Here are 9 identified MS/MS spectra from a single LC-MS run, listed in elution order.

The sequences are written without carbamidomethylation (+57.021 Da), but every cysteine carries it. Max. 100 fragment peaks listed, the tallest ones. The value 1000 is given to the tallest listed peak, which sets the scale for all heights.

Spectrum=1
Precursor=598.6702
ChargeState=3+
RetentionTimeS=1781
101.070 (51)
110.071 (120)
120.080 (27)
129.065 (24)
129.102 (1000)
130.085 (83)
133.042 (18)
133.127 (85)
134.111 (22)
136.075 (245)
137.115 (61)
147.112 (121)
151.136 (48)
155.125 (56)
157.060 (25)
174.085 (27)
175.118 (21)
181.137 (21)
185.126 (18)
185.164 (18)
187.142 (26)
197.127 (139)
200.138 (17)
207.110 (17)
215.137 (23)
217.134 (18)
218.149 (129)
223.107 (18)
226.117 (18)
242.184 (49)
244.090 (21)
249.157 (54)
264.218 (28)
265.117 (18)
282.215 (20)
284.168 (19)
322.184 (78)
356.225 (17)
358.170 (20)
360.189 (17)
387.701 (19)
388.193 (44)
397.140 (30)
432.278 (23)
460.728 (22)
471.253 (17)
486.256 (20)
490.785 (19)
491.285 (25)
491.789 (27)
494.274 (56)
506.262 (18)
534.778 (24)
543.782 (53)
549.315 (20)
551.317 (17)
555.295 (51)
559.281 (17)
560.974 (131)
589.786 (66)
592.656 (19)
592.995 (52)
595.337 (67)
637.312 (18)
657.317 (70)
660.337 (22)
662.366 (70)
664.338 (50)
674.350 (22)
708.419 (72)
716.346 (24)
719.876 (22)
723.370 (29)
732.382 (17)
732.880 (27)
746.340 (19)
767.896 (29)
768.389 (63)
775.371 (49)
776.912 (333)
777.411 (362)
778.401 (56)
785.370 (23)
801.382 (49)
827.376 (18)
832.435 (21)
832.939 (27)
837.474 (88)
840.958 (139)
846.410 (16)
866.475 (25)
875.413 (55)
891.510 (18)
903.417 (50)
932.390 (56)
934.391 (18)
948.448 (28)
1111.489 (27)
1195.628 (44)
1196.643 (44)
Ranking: {"IKNDKTEKEIYTLAK": "high, 99%"}
Backbone bonds with an ion: 12 of 14; From protein: tRNA:m(4)X modification enzyme TRM13 homolog (TRMT13, Q9NUP7); Taxon: Homo sapiens
Peak assignments: 129.102 is y1-H2O; 777.411 is y13^2 isotope; 776.912 is y13^2; 136.075 is immonium Y; 840.958 is y14^2; 560.974 is y14^3; 218.149 is y2; 147.112 is y1; 837.474 is y7; 130.085 is y1-NH3; 708.419 is y6; 662.366 is y11^2; 595.337 is y5; 768.389 is y13-NH3^2; 543.782 is b9^2; 592.995 is prec-NH3^3; 242.184 is b2; 1195.628 is y10; 767.896 is y13-H2O^2; 723.370 is b12-H2O^2; 832.939 is y14-NH3^2 isotope; 732.880 is b12^2 isotope; 491.285 is internal IYTL; 534.778 is b9-H2O^2; 432.278 is y4; 719.876 is y12^2; 832.435 is y14-NH3^2; 358.170 is internal KND; 592.656 is prec-H2O^3; 200.138 is y2-H2O; 471.253 is b4; 732.382 is b12^2; 356.225 is b3

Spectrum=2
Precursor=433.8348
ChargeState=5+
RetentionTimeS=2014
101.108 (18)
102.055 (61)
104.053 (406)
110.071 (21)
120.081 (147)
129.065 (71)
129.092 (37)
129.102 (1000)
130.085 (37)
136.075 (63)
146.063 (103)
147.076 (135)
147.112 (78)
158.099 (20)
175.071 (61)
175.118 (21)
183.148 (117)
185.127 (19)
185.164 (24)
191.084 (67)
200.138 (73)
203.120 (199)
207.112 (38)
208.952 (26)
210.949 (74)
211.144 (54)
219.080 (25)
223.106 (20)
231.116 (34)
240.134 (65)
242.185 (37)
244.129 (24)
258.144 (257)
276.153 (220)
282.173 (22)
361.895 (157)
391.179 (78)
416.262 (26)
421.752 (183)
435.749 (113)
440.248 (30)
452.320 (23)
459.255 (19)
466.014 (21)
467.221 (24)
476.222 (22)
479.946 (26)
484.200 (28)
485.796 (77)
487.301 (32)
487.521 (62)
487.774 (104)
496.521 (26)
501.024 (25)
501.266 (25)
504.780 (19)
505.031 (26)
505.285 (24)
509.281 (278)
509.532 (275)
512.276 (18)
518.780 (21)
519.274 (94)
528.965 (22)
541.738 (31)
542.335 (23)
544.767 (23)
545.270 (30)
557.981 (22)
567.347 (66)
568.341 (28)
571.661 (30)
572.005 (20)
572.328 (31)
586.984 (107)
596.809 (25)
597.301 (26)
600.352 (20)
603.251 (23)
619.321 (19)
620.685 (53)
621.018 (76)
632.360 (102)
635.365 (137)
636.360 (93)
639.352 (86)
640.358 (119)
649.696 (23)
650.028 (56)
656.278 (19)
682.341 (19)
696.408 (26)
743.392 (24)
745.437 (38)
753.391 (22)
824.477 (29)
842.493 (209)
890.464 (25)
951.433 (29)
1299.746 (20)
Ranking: {"MSSFKEEKDIKPIIKDEK": "high, 99%"}
Backbone bonds with an ion: 13 of 17; From protein: Scaffold attachment factor B2 (SAFB2, Q14151); Taxon: Homo sapiens
Peak assignments: 129.102 is y1-H2O; 104.053 is immonium M; 258.144 is y2-H2O; 276.153 is y2; 842.493 is y7; 421.752 is y7^2; 361.895 is y9^3; 120.081 is immonium F; 632.360 is y5; 519.274 is y4; 147.112 is y1; 391.179 is y3; 485.796 is y8^2; 621.018 is y15^3 isotope; 191.084 is a2; 567.347 is internal PIIKD; 102.055 is immonium E; 620.685 is y15^3; 745.437 is y6; 130.085 is y1-NH3; 541.738 is b9^2; 571.661 is y14^3; 824.477 is y7-H2O; 219.080 is b2; 501.266 is y4-H2O; 542.335 is y9^2; 452.320 is internal IKPI; 649.696 is y16^3; 528.965 is y13^3; 101.108 is immonium K

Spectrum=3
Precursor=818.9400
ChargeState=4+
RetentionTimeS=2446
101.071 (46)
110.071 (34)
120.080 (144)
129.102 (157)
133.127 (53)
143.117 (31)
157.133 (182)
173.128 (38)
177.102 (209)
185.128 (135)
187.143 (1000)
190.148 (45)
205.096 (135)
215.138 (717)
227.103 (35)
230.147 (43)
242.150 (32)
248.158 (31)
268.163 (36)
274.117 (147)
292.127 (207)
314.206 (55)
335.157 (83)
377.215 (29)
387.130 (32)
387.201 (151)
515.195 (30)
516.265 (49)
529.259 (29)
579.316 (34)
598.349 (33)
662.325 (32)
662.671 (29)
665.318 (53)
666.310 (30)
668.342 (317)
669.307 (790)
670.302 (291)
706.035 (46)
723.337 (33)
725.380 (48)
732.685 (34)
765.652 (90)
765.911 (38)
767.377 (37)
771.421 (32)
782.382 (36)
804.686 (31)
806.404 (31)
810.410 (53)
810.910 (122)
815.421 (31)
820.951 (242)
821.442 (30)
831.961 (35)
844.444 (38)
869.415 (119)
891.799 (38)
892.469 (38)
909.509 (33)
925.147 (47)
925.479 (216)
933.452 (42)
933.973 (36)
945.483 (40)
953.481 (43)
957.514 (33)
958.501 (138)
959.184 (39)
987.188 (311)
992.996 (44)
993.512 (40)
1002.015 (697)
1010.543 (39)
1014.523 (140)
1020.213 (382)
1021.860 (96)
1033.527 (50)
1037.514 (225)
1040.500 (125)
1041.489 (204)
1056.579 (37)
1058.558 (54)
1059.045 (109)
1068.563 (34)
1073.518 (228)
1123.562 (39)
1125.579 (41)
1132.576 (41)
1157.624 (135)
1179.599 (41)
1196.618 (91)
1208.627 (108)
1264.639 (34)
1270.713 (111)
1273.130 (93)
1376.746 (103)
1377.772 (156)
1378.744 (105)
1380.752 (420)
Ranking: {"TLVSVTKEGLELPEDEEEKKKQEEKKTK": "fairly high, 90%"}
Backbone bonds with an ion: 8 of 27; From protein: Heat shock protein HSP 90-alpha (HSP90AA1, P07900); Taxon: Homo sapiens
Peak assignments: 187.143 is a2; 215.138 is b2; 1002.015 is y16^2; 1020.213 is y26^3; 668.342 is y16^3; 987.188 is y25^3; 129.102 is y1-H2O; 1157.624 is b11; 1270.713 is b12; 314.206 is b3; 1058.558 is y17^2; 925.147 is y23^3; 101.071 is immonium Q; 706.035 is y17^3; 992.996 is y16-H2O^2; 953.481 is y15^2; 230.147 is y2-H2O; 1179.599 is y19^2; 993.512 is y16-NH3^2; 579.316 is b11^2; 248.158 is y2

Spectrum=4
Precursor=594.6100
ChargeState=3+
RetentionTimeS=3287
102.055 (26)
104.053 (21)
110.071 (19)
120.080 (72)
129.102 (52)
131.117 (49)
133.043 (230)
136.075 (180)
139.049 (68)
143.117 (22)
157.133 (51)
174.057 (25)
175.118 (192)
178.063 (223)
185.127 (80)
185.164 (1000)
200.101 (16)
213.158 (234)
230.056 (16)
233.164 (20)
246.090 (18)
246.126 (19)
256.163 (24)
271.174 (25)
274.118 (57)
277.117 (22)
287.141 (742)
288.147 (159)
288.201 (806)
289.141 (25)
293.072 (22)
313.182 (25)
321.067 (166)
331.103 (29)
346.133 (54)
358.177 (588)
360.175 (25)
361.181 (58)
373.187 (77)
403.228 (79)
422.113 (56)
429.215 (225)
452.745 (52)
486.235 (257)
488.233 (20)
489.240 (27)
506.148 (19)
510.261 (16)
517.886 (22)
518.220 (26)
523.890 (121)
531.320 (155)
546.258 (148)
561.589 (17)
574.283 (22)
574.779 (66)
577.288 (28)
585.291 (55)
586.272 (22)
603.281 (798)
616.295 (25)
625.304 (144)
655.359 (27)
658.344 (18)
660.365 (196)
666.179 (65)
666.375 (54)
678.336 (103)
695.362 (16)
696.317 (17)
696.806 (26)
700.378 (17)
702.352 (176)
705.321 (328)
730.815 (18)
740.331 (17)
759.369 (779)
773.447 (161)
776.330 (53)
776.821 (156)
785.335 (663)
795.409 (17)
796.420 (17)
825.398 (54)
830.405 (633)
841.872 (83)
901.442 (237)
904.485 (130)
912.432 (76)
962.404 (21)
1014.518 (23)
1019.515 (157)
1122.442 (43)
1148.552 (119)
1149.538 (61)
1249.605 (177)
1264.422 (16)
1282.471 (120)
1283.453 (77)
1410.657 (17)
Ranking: {"VICCTEDMLEKDLR": "high, 99%"}
Backbone bonds with an ion: 13 of 13; From protein: Methylthioribose-1-phosphate isomerase (MRI1, Q9BV20); Taxon: Homo sapiens
Peak assignments: 185.164 is a2; 288.201 is y2; 785.335 is y12^2; 705.321 is y11^2; 213.158 is b2; 133.043 is immonium C(cam); 660.365 is y5; 175.118 is y1; 1249.605 is y10; 321.067 is internal CC; 773.447 is y6; 1019.515 is y8; 776.821 is y12-NH3^2; 531.320 is y4; 625.304 is y10^2; 904.485 is y7; 523.890 is y12^3; 1148.552 is y9; 841.872 is y13^2; 403.228 is y3; 373.187 is b3; 574.779 is y9^2; 274.118 is internal IC; 422.113 is internal CCT; 776.330 is y12-H2O^2; 452.745 is y7^2; 1122.442 is b9; 102.055 is immonium E; 696.806 is y11-NH3^2; 271.174 is y2-NH3; 616.295 is y10-H2O^2; 293.072 is internal CC-CO; 104.053 is immonium M; 246.126 is internal IC-CO; 506.148 is internal CTED; 561.589 is y13^3; 696.317 is y11-H2O^2; 510.261 is y8^2

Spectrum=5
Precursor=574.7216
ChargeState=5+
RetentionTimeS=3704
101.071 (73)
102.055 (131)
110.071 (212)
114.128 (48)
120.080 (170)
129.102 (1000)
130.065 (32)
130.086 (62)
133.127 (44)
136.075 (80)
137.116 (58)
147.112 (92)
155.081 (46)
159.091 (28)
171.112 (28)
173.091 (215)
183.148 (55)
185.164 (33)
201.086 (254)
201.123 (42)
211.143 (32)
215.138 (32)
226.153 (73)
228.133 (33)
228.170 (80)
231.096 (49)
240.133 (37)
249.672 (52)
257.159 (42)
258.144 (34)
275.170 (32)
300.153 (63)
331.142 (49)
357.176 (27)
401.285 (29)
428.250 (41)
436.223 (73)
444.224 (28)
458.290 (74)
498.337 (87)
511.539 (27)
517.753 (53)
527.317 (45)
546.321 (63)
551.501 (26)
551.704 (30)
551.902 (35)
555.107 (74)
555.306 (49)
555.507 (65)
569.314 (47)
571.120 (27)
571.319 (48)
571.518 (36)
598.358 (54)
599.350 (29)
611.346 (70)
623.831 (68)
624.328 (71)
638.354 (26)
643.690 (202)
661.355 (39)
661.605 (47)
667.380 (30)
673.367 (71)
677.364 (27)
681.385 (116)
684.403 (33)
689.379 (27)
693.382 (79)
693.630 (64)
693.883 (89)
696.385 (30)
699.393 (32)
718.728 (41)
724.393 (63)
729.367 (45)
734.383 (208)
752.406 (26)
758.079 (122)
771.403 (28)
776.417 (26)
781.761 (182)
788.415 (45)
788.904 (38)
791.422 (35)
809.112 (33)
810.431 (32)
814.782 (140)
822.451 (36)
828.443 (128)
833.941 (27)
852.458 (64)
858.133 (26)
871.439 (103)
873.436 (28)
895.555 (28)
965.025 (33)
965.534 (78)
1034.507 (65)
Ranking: {"VKAEVATELPKKTEVVIYHGMSALQK": "high, 99%"}
Backbone bonds with an ion: 19 of 25; From protein: Chromodomain-helicase-DNA-binding protein 1-like (CHD1L, Q86WJ1); Taxon: Homo sapiens
Peak assignments: 129.102 is y1-H2O; 110.071 is immonium H; 734.383 is y7; 643.690 is y17^3; 781.761 is y21^3; 814.782 is y22^3; 102.055 is immonium E; 828.443 is b8; 758.079 is y20^3; 681.385 is y18^3; 871.439 is y8; 147.112 is y1; 136.075 is immonium Y; 228.170 is b2; 101.071 is immonium Q; 436.223 is y8^2; 624.328 is y11^2 isotope; 673.367 is y12^2; 611.346 is y16^3; 623.831 is y11^2; 1034.507 is y9; 852.458 is y15^2; 724.393 is y19^3; 300.153 is internal AEV; 546.321 is y5; 130.086 is y1-NH3; 598.358 is b6; 517.753 is y9^2; 571.319 is prec-NH3^5; 527.317 is b5; 788.415 is y14^2; 729.367 is y13-NH3^2; 257.159 is y2-H2O; 428.250 is b4; 571.518 is prec-NH3^5 isotope; 258.144 is y2-NH3; 965.025 is y17^2; 275.170 is y2; 810.431 is b8-H2O; 211.143 is b2-NH3; 699.393 is b7; 571.120 is prec-H2O^5; 677.364 is y6

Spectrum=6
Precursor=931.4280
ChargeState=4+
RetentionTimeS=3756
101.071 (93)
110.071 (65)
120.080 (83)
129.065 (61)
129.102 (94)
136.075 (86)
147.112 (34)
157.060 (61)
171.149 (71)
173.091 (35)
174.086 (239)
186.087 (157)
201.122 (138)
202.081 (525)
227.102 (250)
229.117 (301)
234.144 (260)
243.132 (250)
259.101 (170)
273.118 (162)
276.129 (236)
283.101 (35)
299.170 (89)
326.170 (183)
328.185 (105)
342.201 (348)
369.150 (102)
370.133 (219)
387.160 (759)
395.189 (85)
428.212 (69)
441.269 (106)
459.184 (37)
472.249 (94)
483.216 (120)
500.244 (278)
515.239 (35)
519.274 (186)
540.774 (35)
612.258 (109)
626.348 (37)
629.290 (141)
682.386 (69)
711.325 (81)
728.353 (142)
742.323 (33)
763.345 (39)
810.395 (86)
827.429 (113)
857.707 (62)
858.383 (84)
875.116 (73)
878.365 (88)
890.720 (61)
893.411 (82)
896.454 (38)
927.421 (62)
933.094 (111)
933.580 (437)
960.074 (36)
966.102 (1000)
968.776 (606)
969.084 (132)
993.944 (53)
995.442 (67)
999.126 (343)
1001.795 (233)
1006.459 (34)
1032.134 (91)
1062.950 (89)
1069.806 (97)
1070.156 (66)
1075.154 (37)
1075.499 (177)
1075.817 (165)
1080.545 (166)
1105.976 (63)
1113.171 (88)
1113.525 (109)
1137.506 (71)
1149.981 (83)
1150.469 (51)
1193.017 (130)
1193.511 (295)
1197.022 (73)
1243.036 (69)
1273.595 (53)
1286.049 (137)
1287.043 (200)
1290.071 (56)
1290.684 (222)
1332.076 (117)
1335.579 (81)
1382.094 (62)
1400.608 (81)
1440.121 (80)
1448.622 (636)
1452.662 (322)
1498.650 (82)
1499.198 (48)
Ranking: {"NSGQIEVVPEVSVSSSHSSVSSCLEMKDEDGLDSK": "high, 99%"}
Backbone bonds with an ion: 19 of 34; From protein: PHD finger protein 3 (PHF3, Q92576); Taxon: Homo sapiens
Peak assignments: 966.102 is y27^3; 387.160 is b4; 1448.622 is y27^2; 202.081 is b2; 342.201 is internal IEV; 999.126 is y28^3; 229.117 is internal EV; 1193.511 is y22^2 isotope; 500.244 is b5; 234.144 is y2; 243.132 is internal IE; 227.102 is internal PE; 174.086 is a2; 370.133 is b4-NH3; 519.274 is y5; 326.170 is internal VPE; 259.101 is b3; 273.118 is internal SGQ; 186.087 is internal GQ; 728.353 is b7; 629.290 is b6; 201.122 is internal EV-CO; 1286.049 is y24^2; 1193.017 is y22^2; 483.216 is b5-NH3; 827.429 is b8; 612.258 is b6-NH3; 441.269 is internal IEVV; 328.185 is internal EVV; 369.150 is b4-H2O; 472.249 is a5; 129.102 is y1-H2O; 101.071 is immonium Q; 1032.134 is y29^3; 299.170 is internal GQI; 878.365 is y8; 810.395 is b8-NH3; 1335.579 is y25^2; 711.325 is b7-NH3; 1440.121 is y27-NH3^2; 1137.506 is y10; 428.212 is internal GQIE; 110.071 is immonium H; 1105.976 is y20^2; 857.707 is y24^3; 890.720 is y25^3; 993.944 is y18^2; 763.345 is y7; 1075.154 is y30^3; 147.112 is y1; 1006.459 is y9

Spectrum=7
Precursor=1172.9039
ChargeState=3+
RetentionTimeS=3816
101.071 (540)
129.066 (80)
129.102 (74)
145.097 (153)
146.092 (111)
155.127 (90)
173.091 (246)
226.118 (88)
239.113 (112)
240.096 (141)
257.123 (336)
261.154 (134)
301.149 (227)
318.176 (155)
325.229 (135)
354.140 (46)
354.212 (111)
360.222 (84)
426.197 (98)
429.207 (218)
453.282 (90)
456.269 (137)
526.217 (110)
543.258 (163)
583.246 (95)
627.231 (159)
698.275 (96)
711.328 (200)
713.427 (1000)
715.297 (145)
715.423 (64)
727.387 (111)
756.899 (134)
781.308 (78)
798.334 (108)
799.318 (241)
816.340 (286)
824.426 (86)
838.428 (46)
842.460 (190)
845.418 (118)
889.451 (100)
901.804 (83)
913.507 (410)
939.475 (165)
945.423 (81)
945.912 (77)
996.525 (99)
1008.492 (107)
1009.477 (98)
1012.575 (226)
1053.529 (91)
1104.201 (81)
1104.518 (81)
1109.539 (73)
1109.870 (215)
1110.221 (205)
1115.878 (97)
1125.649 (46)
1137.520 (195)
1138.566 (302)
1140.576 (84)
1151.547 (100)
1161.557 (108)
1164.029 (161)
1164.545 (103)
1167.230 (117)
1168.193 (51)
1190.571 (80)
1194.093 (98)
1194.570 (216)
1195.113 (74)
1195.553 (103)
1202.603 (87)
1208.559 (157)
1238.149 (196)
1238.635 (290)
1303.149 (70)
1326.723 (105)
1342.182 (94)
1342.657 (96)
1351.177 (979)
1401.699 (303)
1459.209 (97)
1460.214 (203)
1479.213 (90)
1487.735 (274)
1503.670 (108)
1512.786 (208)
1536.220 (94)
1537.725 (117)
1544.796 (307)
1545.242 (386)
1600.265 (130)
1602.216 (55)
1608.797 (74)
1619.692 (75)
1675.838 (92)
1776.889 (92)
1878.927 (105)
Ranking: {"TAQQNGDTPEAQGLDITTYGESNLVAEPQKVNK": "high, 99%"}
Backbone bonds with an ion: 23 of 32; From protein: Condensin complex subunit 2 (NCAPH, Q15003); Taxon: Homo sapiens
Peak assignments: 713.427 is y6; 1351.177 is y25^2; 101.071 is immonium Q; 913.507 is y8; 257.123 is internal QQ; 1401.699 is y26^2; 1138.566 is y21^2; 816.340 is b8; 1487.735 is y28^2; 173.091 is b2; 799.318 is b8-NH3; 301.149 is b3; 1012.575 is y9; 429.207 is b4; 1512.786 is y14; 1238.149 is y23^2; 842.460 is y7; 939.475 is y17^2; 543.258 is b5; 145.097 is a2; 715.297 is b7; 756.899 is y14^2; 261.154 is y2; 1600.265 is y30-NH3^2; 1167.230 is prec-NH3^3; 354.212 is internal PQK; 526.217 is b5-NH3; 798.334 is b8-H2O; 1326.723 is y12; 1194.093 is y22-NH3^2; 426.197 is internal PEAQ; 1459.209 is y27^2; 698.275 is b7-NH3; 1342.657 is y25-NH3^2; 583.246 is b6-NH3; 1536.220 is y29-NH3^2; 1342.182 is y25-H2O^2; 1675.838 is y15; 1776.889 is y16; 1053.529 is y19^2; 453.282 is internal PQKV; 1479.213 is y28-NH3^2; 226.118 is internal PQ; 1202.603 is y22^2; 360.222 is y3; 1608.797 is y30^2; 129.102 is y1-H2O; 1125.649 is y10; 838.428 is y15^2

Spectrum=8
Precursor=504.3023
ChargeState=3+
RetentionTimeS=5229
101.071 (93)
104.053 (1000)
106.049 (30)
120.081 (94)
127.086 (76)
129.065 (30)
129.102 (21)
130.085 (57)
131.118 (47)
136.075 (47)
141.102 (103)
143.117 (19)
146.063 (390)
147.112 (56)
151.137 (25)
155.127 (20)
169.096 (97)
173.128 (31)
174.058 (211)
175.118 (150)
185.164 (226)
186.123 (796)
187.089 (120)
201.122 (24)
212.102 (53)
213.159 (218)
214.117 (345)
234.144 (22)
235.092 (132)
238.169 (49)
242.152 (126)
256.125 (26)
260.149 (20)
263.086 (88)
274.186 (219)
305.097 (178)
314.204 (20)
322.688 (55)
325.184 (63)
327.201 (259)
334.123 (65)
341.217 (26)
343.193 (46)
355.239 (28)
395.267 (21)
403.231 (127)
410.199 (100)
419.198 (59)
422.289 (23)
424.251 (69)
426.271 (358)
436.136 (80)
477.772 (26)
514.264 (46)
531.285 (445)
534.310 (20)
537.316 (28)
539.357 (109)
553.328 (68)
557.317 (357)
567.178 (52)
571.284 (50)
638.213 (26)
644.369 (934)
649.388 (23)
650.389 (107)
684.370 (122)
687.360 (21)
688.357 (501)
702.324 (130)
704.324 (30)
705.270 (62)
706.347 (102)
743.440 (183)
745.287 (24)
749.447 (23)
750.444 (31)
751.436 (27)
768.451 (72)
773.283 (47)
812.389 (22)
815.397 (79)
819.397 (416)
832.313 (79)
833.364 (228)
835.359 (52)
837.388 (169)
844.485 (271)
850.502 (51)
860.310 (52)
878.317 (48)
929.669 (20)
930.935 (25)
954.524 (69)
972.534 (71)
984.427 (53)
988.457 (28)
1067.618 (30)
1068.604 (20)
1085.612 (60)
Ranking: {"NVIVLQTVLQEVR": "high, 99%"}
Backbone bonds with an ion: 11 of 12; From protein: Exosome complex exonuclease RRP44 (DIS3, Q9Y2L1); Taxon: Homo sapiens
Peak assignments: 644.369 is y5; 186.123 is a2; 531.285 is y4; 426.271 is b4; 214.117 is b2; 844.485 is y7; 327.201 is b3; 185.164 is internal VI-CO; 274.186 is y2; 213.159 is internal VI; 743.440 is y6; 175.118 is y1; 403.231 is y3; 539.357 is b5; 650.389 is b6-NH3; 101.071 is immonium Q; 768.451 is b7; 972.534 is y8; 954.524 is y8-H2O; 325.184 is internal LQT-H2O; 1085.612 is y9; 322.688 is y5^2; 850.502 is b8-NH3; 343.193 is internal LQT; 514.264 is y4-NH3; 173.128 is internal TV-CO; 750.444 is b7-H2O; 1067.618 is y9-H2O; 751.436 is b7-NH3; 477.772 is y8-H2O^2; 341.217 is internal VLQ; 201.122 is internal TV; 649.388 is y11^2; 534.310 is y9-H2O^2; 314.204 is internal TVL; 1068.604 is y9-NH3

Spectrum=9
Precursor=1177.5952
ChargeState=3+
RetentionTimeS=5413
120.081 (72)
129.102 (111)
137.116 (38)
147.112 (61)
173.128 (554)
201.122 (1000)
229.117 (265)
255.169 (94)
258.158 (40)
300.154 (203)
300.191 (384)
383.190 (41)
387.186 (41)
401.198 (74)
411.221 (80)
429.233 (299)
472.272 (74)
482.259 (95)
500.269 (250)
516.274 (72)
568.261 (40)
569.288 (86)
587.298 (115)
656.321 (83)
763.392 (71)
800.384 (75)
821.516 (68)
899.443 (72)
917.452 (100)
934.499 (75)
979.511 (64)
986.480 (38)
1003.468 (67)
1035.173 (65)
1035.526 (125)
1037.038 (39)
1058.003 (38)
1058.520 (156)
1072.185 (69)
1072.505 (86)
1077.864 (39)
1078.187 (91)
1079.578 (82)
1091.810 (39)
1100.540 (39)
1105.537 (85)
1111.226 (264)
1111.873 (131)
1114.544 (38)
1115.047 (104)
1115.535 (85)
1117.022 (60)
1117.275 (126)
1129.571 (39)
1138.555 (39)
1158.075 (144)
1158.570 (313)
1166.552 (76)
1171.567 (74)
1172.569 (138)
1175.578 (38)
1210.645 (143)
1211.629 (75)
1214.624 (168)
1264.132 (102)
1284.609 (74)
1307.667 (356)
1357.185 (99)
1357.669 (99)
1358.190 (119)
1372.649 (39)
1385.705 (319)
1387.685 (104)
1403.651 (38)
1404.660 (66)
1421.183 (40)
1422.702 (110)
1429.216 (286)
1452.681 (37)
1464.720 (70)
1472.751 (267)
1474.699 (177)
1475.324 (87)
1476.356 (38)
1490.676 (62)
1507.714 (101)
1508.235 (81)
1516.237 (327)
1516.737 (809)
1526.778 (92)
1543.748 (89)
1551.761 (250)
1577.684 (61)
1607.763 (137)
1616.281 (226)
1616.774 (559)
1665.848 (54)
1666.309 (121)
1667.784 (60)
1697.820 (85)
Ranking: {"SLVEASSSGVSVLSLCEKGDAMIMEETGKIFKK": "high, 99%"}
Backbone bonds with an ion: 19 of 32; From protein: Proliferation-associated protein 2G4 (PA2G4, Q9UQ80); Taxon: Homo sapiens
Peak assignments: 201.122 is b2; 1516.737 is y28^2 isotope; 1616.774 is y30^2 isotope; 173.128 is a2; 300.191 is b3; 1307.667 is y23^2; 1516.237 is y28^2; 1385.705 is y25^2; 1158.570 is y20^2 isotope; 429.233 is b4; 1429.216 is y26^2; 1472.751 is y27^2; 229.117 is internal VE; 500.269 is b5; 1551.761 is y29^2; 1616.281 is y30^2; 300.154 is internal VEA; 1214.624 is y21^2; 1158.075 is y20^2; 1210.645 is y10; 1607.763 is y30-NH3^2; 587.298 is b6; 129.102 is y1-H2O; 1264.132 is y22^2; 1507.714 is y28-NH3^2; 917.452 is b10; 1357.185 is y24^2; 482.259 is b5-H2O; 569.288 is b6-H2O; 1697.820 is y15; 1105.537 is y19-H2O^2; 656.321 is b7-H2O; 411.221 is b4-H2O; 800.384 is b9-H2O; 1171.567 is prec-H2O^3; 472.272 is a5; 899.443 is b10-H2O; 120.081 is immonium F; 763.392 is y13^2; 821.516 is y7; 1003.468 is b20^2; 147.112 is y1; 1665.848 is y31^2; 387.186 is internal VEAS; 1077.864 is y30^3; 1058.003 is y18^2; 1114.544 is y19^2; 986.480 is b11-H2O

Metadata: Organism of origin: Homo sapiens. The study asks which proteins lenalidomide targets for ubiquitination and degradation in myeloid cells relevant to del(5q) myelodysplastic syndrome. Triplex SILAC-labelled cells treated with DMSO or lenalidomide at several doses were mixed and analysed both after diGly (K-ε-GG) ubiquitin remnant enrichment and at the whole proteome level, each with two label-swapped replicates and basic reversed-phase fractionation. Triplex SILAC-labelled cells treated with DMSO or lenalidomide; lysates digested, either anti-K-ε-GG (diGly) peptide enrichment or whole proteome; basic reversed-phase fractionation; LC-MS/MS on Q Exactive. Sample conditions: extract: whole proteome; method: triplex SILAC (light/medium/heavy), basic reversed-phase fractionation, Q Exactive; silac mix: light lenalidomide 1 uM, medium lenalidomide 10 uM, heavy DMSO; fraction: 21. The peptides result from digestion with trypsin. Precursor fragmentation: HCD.